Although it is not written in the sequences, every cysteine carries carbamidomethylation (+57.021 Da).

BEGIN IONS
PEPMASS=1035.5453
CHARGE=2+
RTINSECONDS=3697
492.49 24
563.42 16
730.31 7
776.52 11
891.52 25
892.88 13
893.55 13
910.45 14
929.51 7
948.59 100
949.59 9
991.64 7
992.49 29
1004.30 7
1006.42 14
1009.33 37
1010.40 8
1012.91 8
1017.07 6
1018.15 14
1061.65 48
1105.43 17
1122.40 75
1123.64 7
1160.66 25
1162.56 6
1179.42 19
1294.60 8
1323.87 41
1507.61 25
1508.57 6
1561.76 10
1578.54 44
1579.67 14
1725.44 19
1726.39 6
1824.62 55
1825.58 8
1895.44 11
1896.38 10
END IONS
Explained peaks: y(9) (948.59), b(9) (1122.40), y(10) (1061.65), b(14) (1578.54), y(12) (1323.87), b(8) (1009.33), b(8)-17 (992.49), y(11) (1160.66), y(8) (891.52), b(13) (1507.61), y(4) (492.49), b(10) (1179.42), b(9)-17 (1105.43), y(5) (563.42), b(14)+i (1579.67), b(7) (910.45), b(7)-17 (893.55), y(7) (776.52), b(14)-17 (1561.76), y(9)+i (949.59), b(11) (1294.60), b(8)+i (1010.40), b(8)-18 (991.64), y(16)^2 (929.51), b(6)-17 (730.31), b(13)+i (1508.57), b(10)-17 (1162.56)
Candidate: VLCNFLYVLGDNVAFVAR
ID confidence: very strong
PTMs: only the fixed ones; Formula: C96H148N24O25S; Monoisotopic mass: 2069.0768 Da; Cleavages seen: 9 of 17; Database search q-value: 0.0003; Observed mass: 2069.076 Da; Residues whose order the peaks leave open: V1-L2, C3-L6, N12-V13, F15-R18

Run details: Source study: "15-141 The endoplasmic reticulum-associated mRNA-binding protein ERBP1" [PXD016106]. Origin (species): Trypanosoma brucei. The study characterises the Trypanosoma brucei ER-associated mRNA-binding protein ERBP1. Proteins co-purifying with TAP-tagged ERBP1 from bloodstream-form cells were identified by LC-MS in three independent experiments, with TAP-GFP cell lines as control. Enzyme: trypsin. The spectra come from LTQ Orbitrap, and fragmentation was by CID. Low-resolution MS/MS; allow 0.5 m/z on fragment masses.